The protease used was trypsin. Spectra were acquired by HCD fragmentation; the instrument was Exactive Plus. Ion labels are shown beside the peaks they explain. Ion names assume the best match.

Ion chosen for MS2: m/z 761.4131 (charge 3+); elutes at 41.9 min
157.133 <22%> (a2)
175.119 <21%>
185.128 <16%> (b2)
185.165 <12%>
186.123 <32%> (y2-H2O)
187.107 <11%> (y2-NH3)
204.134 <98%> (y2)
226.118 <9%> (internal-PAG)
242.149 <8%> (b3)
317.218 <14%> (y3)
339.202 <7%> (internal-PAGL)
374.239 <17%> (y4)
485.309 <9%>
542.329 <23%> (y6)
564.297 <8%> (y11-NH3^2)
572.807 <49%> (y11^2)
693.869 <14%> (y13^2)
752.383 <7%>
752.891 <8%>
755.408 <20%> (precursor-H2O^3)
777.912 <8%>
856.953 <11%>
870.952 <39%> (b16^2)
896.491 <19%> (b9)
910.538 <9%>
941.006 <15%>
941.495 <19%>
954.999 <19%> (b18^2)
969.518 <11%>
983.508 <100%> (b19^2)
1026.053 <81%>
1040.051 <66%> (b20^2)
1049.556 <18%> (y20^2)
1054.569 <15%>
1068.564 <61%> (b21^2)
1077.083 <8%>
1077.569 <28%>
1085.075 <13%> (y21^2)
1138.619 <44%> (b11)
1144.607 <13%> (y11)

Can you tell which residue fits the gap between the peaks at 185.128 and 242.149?
The match is glycine (G): gap 57.021, residue mass 57.021.

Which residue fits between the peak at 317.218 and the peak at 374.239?
It works out to 57.021, which fits glycine (G) (residue mass 57.021).

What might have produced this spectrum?
LAGQALRGEIEPYRGEPAGLGK
Certainty: very strong, 99%

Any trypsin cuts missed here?
2 missed, following R7 and R14.

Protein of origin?
Xanthine dehydrogenase, molybdenum binding subunit apoprotein (Moth_1999, Q2RGZ4), residues 146 to 167; the same sequence is also encoded elsewhere (other genes: 1).

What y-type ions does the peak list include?
y2, y3, y4, y6, y11, y13, y20 and y21.